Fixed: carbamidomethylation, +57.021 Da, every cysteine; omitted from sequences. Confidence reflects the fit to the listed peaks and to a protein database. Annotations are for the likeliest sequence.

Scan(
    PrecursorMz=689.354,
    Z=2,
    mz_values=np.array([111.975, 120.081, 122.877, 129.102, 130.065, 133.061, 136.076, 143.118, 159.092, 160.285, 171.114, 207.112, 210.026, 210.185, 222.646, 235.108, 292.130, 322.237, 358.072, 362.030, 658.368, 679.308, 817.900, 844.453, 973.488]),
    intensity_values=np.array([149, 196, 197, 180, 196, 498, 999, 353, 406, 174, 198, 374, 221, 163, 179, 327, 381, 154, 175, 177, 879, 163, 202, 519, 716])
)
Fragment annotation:
- y5, 658.368
- y6 +W, 844.453
- y7 +E, 973.488
- b2 +YA, 235.108
- b3 +G, 292.130
- a2, 207.112
- GI-CO internal, 143.118
- GI internal, 171.114
- imm Y, 136.076
- imm W, 159.092
Likeliest peptide: YAGIEWPLLCR
ID confidence: firm
Also possible: none found
Mods: only the fixed ones
Elemental formula: C64H96N16O16S
Monoisotopic mass: 1376.6911 Da
Share of listed intensity explained: 63%
Backbone bonds with an ion: 5 of 10
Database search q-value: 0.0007
Measured neutral mass: 1376.693 Da

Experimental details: Enzymatic digestion was performed using trypsin. Data were collected on Orbitrap Fusion. The peak lists were processed by MaxQuant, which moves fragments of known charge to their 1+ m/z.